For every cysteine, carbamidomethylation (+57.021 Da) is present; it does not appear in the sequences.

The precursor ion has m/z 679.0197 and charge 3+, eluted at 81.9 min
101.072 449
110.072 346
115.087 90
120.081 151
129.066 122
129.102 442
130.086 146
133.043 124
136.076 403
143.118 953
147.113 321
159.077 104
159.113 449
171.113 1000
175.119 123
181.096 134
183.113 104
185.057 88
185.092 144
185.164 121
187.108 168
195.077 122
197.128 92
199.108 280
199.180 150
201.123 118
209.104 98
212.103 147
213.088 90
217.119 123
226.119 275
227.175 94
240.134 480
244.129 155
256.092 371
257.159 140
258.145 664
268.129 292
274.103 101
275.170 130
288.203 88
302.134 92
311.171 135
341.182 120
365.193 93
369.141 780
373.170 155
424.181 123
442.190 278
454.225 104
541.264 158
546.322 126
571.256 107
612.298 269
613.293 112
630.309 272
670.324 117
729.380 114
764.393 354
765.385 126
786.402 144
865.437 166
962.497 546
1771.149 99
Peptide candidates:
* VASVDSAVAATTPTSMATVQK | near certain
Precursor error: +3.4 ppm
Bond coverage: 10 of 20
Measured neutral mass: 2034.037 Da
Assigned peaks: 101.072 (imm(Q)) | 129.102 (y1-H2O) | 130.086 (y1-NH3) | 143.118 (a2) | 147.113 (y1) | 171.113 (b2) | 226.119 (int AAT-H2O) | 240.134 (b3-H2O) | 244.129 (int AAT) | 256.092 (int DSA-H2O) | 257.159 (y2-H2O) | 258.145 (b3) | 274.103 (int DSA) | 275.170 (y2) | 302.134 (int SVD) | 373.170 (int ASVD) | 454.225 (b5-H2O) | 541.264 (b6-H2O) | 546.322 (y5) | 612.298 (b7-H2O) | 630.309 (b7) | 729.380 (b8) | 764.393 (y7) | 865.437 (y8) | 962.497 (y9)

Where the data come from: Derived from Homo sapiens. Sample details: strain: primary human umbilical vein endothelial cells (HUVEC); material: cells; extract: nuclear protein fraction; treatment: untreated control; method: Q Exactive, data-dependent label-free. Digestion of the proteins employed trypsin. The experiment used HCD for fragmentation.